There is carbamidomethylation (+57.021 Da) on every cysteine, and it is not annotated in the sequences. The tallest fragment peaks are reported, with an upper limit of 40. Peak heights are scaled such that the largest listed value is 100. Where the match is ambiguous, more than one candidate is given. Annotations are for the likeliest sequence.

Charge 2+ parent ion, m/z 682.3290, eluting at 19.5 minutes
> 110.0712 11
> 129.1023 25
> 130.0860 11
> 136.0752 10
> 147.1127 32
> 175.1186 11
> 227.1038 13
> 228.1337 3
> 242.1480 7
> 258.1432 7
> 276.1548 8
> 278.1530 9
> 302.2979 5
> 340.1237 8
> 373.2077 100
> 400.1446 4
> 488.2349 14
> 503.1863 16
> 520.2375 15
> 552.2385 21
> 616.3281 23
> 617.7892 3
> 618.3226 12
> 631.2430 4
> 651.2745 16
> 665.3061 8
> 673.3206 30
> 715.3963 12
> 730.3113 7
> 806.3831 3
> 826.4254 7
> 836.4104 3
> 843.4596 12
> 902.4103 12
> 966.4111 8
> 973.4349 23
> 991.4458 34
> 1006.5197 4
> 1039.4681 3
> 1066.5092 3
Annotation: 129.1023 y1-H2O; 130.0860 y1-NH3; 136.0752 imm(Y); 147.1127 y1; 227.1038 internal PE; 228.1337 internal QV; 258.1432 y2-H2O; 276.1548 y2; 340.1237 b4-H2O; 373.2077 y3; 488.2349 y4; 503.1863 b5-H2O; 616.3281 y5; 631.2430 b6-H2O; 673.3206 precursor-H2O++; 715.3963 y6; 730.3113 b7-H2O; 826.4254 y7-NH3; 843.4596 y7; 973.4349 b9-H2O; 991.4458 b9; 1006.5197 y8
Sequences that fit:
* EGGNYQVKDPEK, 99%
Molecular formula: C58H90N16O22; Explained intensity: 72%; Bonds covered: 8 of 11; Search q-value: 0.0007; Neutral mass: 1362.643 Da; Order not fixed by the main ion series: E1-N4

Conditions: Cleavage enzyme: trypsin.